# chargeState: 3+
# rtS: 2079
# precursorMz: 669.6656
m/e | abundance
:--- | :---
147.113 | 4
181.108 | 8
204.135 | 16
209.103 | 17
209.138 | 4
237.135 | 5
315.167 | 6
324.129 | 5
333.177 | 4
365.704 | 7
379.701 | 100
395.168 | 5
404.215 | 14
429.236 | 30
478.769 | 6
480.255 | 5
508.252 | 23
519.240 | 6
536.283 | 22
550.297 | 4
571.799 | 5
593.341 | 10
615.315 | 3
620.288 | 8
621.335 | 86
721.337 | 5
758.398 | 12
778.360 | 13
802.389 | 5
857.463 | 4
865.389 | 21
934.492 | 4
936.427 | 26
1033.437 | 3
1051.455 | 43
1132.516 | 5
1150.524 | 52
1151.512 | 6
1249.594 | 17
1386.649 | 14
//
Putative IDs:
* HADALIHVVDASGTTDAEGK (confidence 99%)
Modified residues: none | Elemental formula: C84H135N25O32 | Monoisotopic mass: 2005.9705 Da | Precursor mass error: +2.2 ppm | Matched intensity: 97% | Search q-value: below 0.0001 | Source protein: OBG-type G domain-containing protein (SMACR_06550, A0A8S8ZW52) | Species: Sordaria macrospora | Residues whose order the peaks leave open: H1-A2
Labelled peaks: y1 at 147.113, a2 at 181.108, y2 at 204.135, b2 at 209.103, int. HV-28 at 209.138, int. HV at 237.135, y3-18 at 315.167, b3 at 324.129, y3 at 333.177, b7(2+) at 379.701, b4 at 395.168, y4 at 404.215, b8(2+) at 429.236, b9(2+) at 478.769, a5 at 480.255, b5 at 508.252, y5 at 519.240, b10(2+) at 536.283, b11(2+) at 571.799, a6 at 593.341, b12(2+) at 615.315, y6 at 620.288, b6 at 621.335, y7 at 721.337, b7 at 758.398, y8 at 778.360, b16(2+) at 802.389, b8 at 857.463, y9 at 865.389, y10 at 936.427, y11-18 at 1033.437, y11 at 1051.455, y12-18 at 1132.516, y12 at 1150.524, y13 at 1249.594, y14 at 1386.649

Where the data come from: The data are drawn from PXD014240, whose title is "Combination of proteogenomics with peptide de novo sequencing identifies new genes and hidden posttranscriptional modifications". Species: Sordaria macrospora. Conditions of this sample: strain: R19027 (wild type); genotype: wild type; genome: PRJNA391581; material: mycelium; time: 7 days; medium: BMM liquid medium; method: trypsin digestion, pH 8. Protease: trypsin.